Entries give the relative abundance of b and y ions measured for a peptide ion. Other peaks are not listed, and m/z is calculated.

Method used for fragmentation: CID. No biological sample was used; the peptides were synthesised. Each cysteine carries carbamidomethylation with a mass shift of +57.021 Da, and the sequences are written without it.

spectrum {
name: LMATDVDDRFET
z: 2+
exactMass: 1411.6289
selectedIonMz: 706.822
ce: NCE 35
	647.293:100 = b11 2+
	1168.512:34 = y10
	782.332:30 = y6
	996.427:21 = y8
	1097.475:21 = y9
	881.400:18 = y7
	1164.535:18 = b10
	667.305:15 = y5
	631.312:13 = b6
	650.280:12 = y11 2+
	1017.467:12 = b9
	245.132:10 = b2
	532.244:10 = b5
	552.278:9 = y4
	584.759:8 = y10 2+
	316.169:6 = b3
	582.771:6 = b10 2+
	746.339:6 = b7
	417.217:5 = b4
	1293.578:5 = b11
	861.366:4 = b8
	396.177:3 = y3
	249.108:2 = y2
	498.717:2 = y8 2+
	509.237:2 = b9 2+
	549.241:2 = y9 2+
}

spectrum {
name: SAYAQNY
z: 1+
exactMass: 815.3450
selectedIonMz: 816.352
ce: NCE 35
	635.278:100 = b6
	521.235:69 = b5
	658.283:66 = y5
	424.183:34 = y3
	495.220:30 = y4
	393.177:28 = b4
	322.140:24 = b3
	296.124:8 = y2
	729.320:2 = y6
}

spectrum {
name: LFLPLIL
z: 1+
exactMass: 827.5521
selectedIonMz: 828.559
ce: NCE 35
	697.465:100 = b6
	455.323:56 = y4
	584.381:23 = b5
	568.407:9 = y5
	471.297:3 = b4
	374.244:1 = b3
}

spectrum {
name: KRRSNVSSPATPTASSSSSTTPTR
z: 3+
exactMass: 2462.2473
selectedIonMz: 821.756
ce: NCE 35
	1279.612:100 = y13
	923.443:49 = y9
	1010.475:44 = y10
	1081.512:40 = y11
	1011.982:33 = y21 2+
	836.411:27 = y8
	575.315:20 = y5
	749.379:18 = y7
	1168.083:18 = y23 2+
	640.310:15 = y13 2+
	1090.033:15 = y22 2+
	1145.075:15 = b23 2+
	1182.560:15 = y12
	373.219:13 = y3
	690.834:13 = y14 2+
	528.336:11 = b4
	662.347:11 = y6
	770.913:11 = b15 2+
	1548.750:11 = y16
	418.709:9 = y8 2+
	441.304:9 = b3
	592.828:9 = b11 2+
	727.397:9 = b14 2+
	968.466:9 = y20 2+
	1012.565:9 = b9
	1281.702:9 = b12
	506.786:7 = b9 2+
	542.305:7 = b10 2+
	1046.025:7 = b21 2+
	1094.551:7 = b22 2+
	285.203:5 = b2
	458.260:5 = b8 2+
	474.267:5 = y4
	641.355:5 = b12 2+
	774.879:5 = y16 2+
	944.977:5 = b19 2+
	1451.697:5 = y15
	237.637:4 = y4 2+
	321.693:4 = b5 2+
	331.677:4 = y6 2+
	414.744:4 = b7 2+
	691.879:4 = b13 2+
	1184.649:4 = b11
	1380.660:4 = y14
	288.161:2 = y5 2+
	375.193:2 = y7 2+
	726.352:2 = y15 2+
	828.480:2 = b7
	915.512:2 = b8
	995.501:2 = b20 2+
	1453.787:2 = b14
}

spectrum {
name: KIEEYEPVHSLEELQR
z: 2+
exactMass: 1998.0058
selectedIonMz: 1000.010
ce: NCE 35
	1207.643:100 = y10
	874.463:23 = y7
	935.963:22 = y15 2+
	792.377:21 = b6
	1011.522:21 = y8
	1336.686:20 = y11
	879.421:16 = y14 2+
	1499.749:14 = y12
	1125.557:13 = b9
	545.304:8 = y4
	787.431:8 = y6
	988.499:6 = b8
	1454.716:6 = b12
	1628.792:6 = y13
	663.335:4 = b5
	674.347:4 = y5
	1212.589:4 = b10
	1325.674:4 = b11
	1583.759:4 = b13
	416.262:3 = y3
	604.325:3 = y10 2+
	750.378:3 = y12 2+
	814.899:3 = y13 2+
	912.954:3 = b15 2+
	1110.590:3 = y9
	1824.901:3 = b15
	371.229:2 = b3
	500.271:2 = b4
	506.265:2 = y8 2+
	727.862:2 = b12 2+
	889.430:2 = b7
	1696.843:2 = b14
	1757.834:2 = y14
	848.925:1 = b14 2+
}

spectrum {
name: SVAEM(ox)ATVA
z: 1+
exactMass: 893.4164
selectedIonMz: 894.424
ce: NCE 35
	805.376:100 = b8
	706.308:17 = b7
	605.260:8 = b6
	708.323:4 = y7
	534.223:2 = b5
}